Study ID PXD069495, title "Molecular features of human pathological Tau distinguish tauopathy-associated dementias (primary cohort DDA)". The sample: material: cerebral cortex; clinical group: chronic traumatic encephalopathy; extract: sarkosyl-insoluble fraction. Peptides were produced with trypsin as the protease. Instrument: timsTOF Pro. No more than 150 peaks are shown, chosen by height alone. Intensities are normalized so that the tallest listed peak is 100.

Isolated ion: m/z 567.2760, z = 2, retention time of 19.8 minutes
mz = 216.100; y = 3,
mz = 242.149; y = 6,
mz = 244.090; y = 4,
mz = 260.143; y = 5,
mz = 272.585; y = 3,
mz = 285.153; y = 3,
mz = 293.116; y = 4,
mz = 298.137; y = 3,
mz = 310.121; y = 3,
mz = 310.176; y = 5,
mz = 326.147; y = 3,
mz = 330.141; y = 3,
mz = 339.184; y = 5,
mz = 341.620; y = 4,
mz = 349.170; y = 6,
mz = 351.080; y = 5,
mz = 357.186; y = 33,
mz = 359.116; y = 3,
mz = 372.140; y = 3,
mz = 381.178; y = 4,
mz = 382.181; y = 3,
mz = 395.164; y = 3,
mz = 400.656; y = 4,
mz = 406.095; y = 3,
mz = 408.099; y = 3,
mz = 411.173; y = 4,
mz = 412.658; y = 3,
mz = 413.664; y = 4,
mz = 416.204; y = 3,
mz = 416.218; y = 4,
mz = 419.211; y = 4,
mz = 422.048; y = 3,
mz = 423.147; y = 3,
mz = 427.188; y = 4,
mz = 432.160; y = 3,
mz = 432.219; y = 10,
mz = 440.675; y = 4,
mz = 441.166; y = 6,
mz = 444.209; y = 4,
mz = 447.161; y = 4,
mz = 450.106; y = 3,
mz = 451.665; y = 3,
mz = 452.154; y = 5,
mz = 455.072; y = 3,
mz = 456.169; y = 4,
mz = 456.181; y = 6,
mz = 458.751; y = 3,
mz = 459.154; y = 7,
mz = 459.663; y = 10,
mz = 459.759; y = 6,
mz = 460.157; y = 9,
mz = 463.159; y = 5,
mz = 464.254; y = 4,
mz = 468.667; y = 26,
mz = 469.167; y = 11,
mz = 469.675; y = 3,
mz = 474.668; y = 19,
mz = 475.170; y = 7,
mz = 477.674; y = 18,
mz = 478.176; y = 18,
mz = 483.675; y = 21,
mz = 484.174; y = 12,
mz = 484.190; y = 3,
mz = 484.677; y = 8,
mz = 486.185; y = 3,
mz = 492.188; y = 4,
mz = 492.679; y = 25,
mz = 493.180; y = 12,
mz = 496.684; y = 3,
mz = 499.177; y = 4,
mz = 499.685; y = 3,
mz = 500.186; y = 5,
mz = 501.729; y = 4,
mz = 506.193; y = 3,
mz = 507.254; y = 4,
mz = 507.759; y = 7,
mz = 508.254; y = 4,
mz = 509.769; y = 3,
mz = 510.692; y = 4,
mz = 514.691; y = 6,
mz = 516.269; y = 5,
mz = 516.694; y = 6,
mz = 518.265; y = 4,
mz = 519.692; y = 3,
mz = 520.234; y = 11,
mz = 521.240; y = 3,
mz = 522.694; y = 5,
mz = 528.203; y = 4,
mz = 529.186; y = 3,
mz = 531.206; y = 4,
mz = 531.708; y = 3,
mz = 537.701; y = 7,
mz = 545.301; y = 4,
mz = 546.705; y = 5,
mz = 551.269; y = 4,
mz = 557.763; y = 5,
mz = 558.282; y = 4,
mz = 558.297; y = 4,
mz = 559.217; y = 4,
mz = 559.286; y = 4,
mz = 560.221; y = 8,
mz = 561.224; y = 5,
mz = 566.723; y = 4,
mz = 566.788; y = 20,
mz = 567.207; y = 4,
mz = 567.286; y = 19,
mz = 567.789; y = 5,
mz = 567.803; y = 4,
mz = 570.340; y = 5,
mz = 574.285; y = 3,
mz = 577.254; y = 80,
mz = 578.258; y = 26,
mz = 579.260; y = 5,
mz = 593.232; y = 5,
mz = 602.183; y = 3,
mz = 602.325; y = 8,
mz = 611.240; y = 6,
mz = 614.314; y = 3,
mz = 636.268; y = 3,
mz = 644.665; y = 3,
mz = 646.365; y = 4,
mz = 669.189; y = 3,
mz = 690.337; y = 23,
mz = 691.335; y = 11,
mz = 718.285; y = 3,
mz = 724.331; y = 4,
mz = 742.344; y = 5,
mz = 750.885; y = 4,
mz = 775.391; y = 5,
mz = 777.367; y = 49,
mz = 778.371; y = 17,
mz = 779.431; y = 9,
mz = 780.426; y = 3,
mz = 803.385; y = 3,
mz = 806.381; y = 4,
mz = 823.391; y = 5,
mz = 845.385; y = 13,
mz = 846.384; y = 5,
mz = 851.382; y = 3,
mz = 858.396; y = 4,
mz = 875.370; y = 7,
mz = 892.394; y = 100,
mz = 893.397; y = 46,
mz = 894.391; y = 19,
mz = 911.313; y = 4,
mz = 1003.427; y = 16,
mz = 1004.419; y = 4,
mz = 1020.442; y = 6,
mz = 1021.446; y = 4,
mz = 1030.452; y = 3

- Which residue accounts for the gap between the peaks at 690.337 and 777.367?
  Difference 87.030, in line with serine (S) (residue mass 87.032).

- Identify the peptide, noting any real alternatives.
  LQDSLGGNC(+71.04)R (0.99)

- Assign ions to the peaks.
  b2 (242.149), y2 (349.170), b4-NH3 (427.188), b4 (444.209), y9-H2O 2+ (501.729), y4 (520.234), y4 M+1 (521.240), y5-NH3 (560.221), y5-NH3 M+1 (561.224), y5 (577.254), y5 M+1 (578.258), y5 M+2 (579.260), b6 (614.314), y6 (690.337), y6 M+1 (691.335), y7 (777.367), y7 M+1 (778.371), y8-NH3 (875.370), y8 (892.394), y8 M+1 (893.397), y9-NH3 (1003.427), y9 (1020.442), y9 M+1 (1021.446)

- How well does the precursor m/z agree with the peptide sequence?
  The m/z should be 567.2720 in theory, so the error is +7.0 ppm.

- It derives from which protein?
  Kinesin-1 heavy chain (KIF5B, P33176), residues 286 to 295 (not unique: other genes encoding it, 2).

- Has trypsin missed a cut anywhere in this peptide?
  Zero missed sites.

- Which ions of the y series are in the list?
  y2, y4, y5, y6, y7, y8 and y9.